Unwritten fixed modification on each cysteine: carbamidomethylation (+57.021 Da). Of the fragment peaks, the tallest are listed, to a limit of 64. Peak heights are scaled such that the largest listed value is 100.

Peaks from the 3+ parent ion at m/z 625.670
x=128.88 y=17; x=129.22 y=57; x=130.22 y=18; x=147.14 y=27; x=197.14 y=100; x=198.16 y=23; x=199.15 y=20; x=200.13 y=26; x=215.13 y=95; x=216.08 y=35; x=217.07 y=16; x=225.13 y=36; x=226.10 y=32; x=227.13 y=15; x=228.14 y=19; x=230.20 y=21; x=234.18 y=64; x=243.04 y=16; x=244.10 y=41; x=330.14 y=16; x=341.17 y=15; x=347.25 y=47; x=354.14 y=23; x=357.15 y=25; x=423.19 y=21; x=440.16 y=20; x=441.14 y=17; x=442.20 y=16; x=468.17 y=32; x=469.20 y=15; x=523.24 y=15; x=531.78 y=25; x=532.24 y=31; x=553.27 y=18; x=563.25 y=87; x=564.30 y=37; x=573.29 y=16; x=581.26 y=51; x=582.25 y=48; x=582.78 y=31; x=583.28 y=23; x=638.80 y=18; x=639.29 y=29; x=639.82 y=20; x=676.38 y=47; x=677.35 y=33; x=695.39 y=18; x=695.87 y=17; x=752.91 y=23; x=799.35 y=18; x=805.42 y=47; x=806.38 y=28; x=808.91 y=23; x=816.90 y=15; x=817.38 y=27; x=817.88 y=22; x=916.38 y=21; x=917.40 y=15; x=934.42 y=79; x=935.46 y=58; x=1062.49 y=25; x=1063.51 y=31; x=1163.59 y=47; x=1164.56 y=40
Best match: ELENLLTKEELSELSK
Est. probability: 99%
Chemical formula: C81H139N19O31
Theoretical neutral mass: 1873.9884 Da
Matched intensity: 53%
Cleavages seen: 13 of 15
From protein: Spermatogenesis-associated protein 20-like TRX domain-containing protein (Tery_0863, Q117Q5)
Location: 340-355
Organism: Trichodesmium erythraeum
Measured neutral mass: 1873.988 Da
Annotation: a2 at 215.13, y5 at 563.25, y8 at 934.42, y2 at 234.18, y8 iso1 at 935.46, b5-H2O at 581.26, y10 at 1163.59, y3 at 347.25, y6 at 676.38, y7 at 805.42, y10 iso1 at 1164.56, y5 iso1 at 564.30, b2-H2O at 225.13, y8(2+) or b4-H2O at 468.17, y9(2+) at 532.24, y10(2+) or y15(3+) at 582.78, y11(2+) at 639.29, y7 iso1 at 806.38, y14(2+) at 817.38, y1 at 147.14, y9 at 1062.49, b3-H2O at 354.14, y13(2+) at 752.91, y12(2+) at 695.87, b2 at 243.04, y10-H2O(2+) at 573.29

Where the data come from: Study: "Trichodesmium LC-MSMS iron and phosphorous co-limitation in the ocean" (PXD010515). Species of origin: Trichodesmium erythraeum IMS101. Digestion: trypsin. The spectra were recorded on Orbitrap Fusion. Expect fragment mass errors of up to 0.5 m/z.